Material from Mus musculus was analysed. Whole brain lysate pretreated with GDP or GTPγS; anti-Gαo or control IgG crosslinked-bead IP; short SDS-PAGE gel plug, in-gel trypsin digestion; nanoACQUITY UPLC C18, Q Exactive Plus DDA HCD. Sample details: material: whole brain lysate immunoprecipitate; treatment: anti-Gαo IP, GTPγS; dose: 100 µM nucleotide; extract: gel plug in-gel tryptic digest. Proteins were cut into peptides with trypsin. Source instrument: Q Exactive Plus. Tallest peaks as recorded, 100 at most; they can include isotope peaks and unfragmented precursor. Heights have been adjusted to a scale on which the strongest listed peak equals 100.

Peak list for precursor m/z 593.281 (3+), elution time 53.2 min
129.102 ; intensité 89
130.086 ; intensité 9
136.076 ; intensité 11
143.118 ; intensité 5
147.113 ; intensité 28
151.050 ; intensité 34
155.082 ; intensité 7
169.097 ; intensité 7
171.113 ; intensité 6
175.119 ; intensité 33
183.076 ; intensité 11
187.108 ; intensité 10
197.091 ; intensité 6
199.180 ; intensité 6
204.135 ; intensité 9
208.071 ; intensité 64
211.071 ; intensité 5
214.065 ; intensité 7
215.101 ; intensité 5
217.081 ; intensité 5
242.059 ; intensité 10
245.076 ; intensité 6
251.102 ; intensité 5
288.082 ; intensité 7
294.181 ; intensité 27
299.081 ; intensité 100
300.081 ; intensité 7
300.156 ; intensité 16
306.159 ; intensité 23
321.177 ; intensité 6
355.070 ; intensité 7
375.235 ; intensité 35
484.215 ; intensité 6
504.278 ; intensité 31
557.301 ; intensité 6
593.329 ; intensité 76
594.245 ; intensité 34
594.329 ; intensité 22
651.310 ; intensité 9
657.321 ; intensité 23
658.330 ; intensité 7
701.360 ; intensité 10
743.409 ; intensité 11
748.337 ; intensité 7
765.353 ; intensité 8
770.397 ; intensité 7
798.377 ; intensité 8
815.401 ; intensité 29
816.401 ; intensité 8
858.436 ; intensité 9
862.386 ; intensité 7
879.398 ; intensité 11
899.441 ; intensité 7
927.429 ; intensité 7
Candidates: {"LKDGENLENNM(+15.99)ESLR": "highly likely, 90%"}
PTMs: oxidation on M11 | Monoisotopic mass: 1776.8312 Da | Intensity explained: 24% | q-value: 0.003 | Organism: Mus musculus | Observed mass: 1776.821 Da
Peak identities: 175.119 y1 | 375.235 y3 | 504.278 y4 | 651.310 y5 | 765.353 y6 | 879.398 y7 | 657.321 b6 | 770.397 b7 | 899.441 b8 | 701.360 y6-CH4SO | 748.337 y6-NH3 | 815.401 y7-CH4SO | 658.330 b6 13C | 816.401 y7-CH4SO 13C